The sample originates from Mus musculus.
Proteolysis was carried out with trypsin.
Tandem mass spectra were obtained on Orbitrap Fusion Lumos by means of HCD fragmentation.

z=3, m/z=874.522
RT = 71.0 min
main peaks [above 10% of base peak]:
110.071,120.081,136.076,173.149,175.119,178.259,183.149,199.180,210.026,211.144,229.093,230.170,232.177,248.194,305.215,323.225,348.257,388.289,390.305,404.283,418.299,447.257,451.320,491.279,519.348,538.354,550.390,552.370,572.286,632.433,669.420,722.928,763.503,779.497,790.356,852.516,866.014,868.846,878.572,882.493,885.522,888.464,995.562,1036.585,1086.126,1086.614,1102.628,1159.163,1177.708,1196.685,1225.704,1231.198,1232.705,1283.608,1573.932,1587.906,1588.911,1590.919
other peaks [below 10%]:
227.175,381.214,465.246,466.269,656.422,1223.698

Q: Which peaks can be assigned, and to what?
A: F immonium = 120.081 | tag ion = 305.215 | a1+ = 390.305 | b1+ = 418.299 | y1+ = 451.320 | y6++ = 491.279 | b2+ = 519.348 | y2+ = 550.390 | b3+ = 632.433 | y10++ = 722.928 | b4+ = 779.497 | y5+ = 852.516 | precursor-NH3+++ = 868.846 | b5+ = 878.572 | b13++ = 885.522 | y15++ = 995.562 | b16++ = 1036.585 | b17++ = 1086.126 | y17++ = 1102.628 | b8+ = 1177.708

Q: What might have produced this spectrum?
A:
  [+304.2071]-LTLFVNGQPRPLESSQVK[+304.2071] | probable, 90%

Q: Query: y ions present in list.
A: y1, y2, y5, y6, y10, y15 and y17.